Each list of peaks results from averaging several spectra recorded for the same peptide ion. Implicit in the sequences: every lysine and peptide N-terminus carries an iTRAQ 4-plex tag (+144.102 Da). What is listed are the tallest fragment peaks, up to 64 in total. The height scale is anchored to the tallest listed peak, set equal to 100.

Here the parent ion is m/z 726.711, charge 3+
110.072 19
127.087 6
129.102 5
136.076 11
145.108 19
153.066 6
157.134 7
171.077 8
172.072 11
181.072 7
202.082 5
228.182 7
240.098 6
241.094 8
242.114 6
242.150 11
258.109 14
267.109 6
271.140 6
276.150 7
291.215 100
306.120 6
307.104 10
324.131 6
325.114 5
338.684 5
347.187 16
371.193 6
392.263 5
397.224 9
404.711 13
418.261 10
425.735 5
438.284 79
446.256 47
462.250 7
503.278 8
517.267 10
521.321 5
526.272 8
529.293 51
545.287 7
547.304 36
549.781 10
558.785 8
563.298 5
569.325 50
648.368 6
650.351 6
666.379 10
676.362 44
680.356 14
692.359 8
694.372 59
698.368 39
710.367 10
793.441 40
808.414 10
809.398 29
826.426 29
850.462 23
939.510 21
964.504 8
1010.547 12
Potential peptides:
1. MAVTFVGNSTAIQEM[Oxidation]FK, fair
2. M[Oxidation]AVTFVGNSTAIQEMFK, speculative
Protein match: Tubulin beta chain (PF10_0084, Q7KQL5) | Protein positions: 363-379 | Species: Plasmodium falciparum
What each peak is for the leading candidate:
110.072 19 none
127.087 6 none
129.102 5 none
136.076 11 none
145.108 19 cleaved tag
153.066 6 none
157.134 7 none
171.077 8 none
172.072 11 int GN
181.072 7 none
202.082 5 int NS
228.182 7 none
240.098 6 int QE-H2O
241.094 8 none
242.114 6 none
242.150 11 int IQ
258.109 14 int QE
267.109 6 none
271.140 6 int VGN
276.150 7 b1
291.215 100 y1
306.120 6 none
307.104 10 none
324.131 6 none
325.114 5 none
338.684 5 none
347.187 16 b2
371.193 6 int IQE
392.263 5 none
397.224 9 none
404.711 13 none
418.261 10 a3
425.735 5 none
438.284 79 y2
446.256 47 b3
462.250 7 none
503.278 8 none
517.267 10 none
521.321 5 y3-CH4SO
526.272 8 none
529.293 51 b4-H2O
545.287 7 none
547.304 36 b4
549.781 10 none
558.785 8 none
563.298 5 none
569.325 50 none
648.368 6 none
650.351 6 none
666.379 10 a5
676.362 44 b5-H2O
680.356 14 none
692.359 8 none
694.372 59 b5
698.368 39 none
710.367 10 none
793.441 40 b6
808.414 10 none
809.398 29 none
826.426 29 none
850.462 23 b7
939.510 21 none
964.504 8 b8
1010.547 12 none

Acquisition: The sample derives from Plasmodium falciparum. Method used for fragmentation: HCD.